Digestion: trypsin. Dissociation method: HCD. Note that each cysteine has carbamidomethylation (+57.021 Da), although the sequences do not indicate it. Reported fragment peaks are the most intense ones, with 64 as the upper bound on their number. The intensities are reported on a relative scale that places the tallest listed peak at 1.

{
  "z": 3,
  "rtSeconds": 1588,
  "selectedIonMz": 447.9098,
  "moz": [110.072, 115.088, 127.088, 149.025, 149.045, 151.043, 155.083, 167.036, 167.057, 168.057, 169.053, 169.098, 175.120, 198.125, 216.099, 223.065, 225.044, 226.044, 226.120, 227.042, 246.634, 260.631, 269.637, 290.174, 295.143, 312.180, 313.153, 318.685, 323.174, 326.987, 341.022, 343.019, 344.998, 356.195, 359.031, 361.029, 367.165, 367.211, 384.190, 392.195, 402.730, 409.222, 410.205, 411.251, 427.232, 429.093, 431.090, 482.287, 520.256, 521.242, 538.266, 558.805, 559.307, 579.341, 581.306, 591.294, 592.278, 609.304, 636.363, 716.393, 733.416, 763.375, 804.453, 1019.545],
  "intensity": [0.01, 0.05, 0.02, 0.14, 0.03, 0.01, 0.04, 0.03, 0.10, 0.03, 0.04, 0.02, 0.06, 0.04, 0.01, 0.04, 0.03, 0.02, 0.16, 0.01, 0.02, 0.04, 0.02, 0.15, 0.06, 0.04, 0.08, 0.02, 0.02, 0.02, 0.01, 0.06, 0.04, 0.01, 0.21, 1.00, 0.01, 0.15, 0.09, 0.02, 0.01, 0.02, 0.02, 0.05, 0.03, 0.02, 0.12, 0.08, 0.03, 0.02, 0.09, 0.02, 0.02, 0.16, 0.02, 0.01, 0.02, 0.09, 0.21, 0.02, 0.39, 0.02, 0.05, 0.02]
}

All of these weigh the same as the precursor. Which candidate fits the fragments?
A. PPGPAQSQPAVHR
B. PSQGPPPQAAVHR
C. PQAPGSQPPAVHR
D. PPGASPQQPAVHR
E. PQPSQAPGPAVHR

PQPSQAPGPAVHR, candidate E. Compare the matched b and y ions: 7 for A, 5 for B, 12 for C, 10 for D and 20 for E.

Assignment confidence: firm
Peak annotations:
* 175.120 = y1
* 312.180 = y2
* 411.251 = y3
* 482.287 = y4
* 579.341 = y5
* 290.174 = y5^2
* 636.363 = y6
* 318.685 = y6^2
* 733.416 = y7
* 367.211 = y7^2
* 804.453 = y8
* 402.730 = y8^2
* 1019.545 = y10
* 558.805 = y11^2
* 226.120 = b2
* 323.174 = b3
* 410.205 = b4
* 538.266 = b5
* 609.304 = b6
* 763.375 = b8
* 716.393 = y7-NH3
* 392.195 = b4-H2O
* 520.256 = b5-H2O
* 521.242 = b5-NH3
* 591.294 = b6-H2O
* 592.278 = b6-NH3
* 198.125 = a2
* 581.306 = a6
* 127.088 = internal-PG-CO
* 155.083 = internal-PG
* 169.098 = internal-AP
* 216.099 = internal-SQ
* 295.143 = internal-QPS-H2O
* 313.153 = internal-QPS
* 384.190 = internal-PSQA
* 559.307 = internal-PGPAVH
* 110.072 = Imm-H